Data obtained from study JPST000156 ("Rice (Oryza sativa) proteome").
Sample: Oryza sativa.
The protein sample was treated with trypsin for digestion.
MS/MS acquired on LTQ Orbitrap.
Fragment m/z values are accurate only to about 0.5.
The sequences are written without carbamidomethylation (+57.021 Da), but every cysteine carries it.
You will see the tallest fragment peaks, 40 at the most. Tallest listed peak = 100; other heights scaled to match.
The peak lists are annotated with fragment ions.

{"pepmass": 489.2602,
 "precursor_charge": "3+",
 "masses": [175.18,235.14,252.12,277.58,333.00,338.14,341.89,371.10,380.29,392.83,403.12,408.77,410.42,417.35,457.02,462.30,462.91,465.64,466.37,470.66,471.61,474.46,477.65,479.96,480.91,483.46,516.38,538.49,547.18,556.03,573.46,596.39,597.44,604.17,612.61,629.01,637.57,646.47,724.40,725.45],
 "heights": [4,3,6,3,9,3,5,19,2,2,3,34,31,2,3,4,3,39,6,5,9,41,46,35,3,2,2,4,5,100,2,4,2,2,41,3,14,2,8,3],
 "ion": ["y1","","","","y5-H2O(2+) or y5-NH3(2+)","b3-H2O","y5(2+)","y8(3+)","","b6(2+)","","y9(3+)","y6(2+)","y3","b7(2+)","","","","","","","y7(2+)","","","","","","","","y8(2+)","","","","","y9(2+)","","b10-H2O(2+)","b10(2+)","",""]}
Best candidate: ELLYQHQHNKR - almost certain
Mods: none
Elemental formula: C64H100N22O18
Backbone bonds with an ion: 8 of 10
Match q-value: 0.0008
Source protein: Proteasome subunit beta type-1 (PBF1, O64464)
Location: 76-86
Protein's organism: Oryza sativa
Observed mass: 1464.759 Da
Stretches of unproven order: E1-L2, N9-K10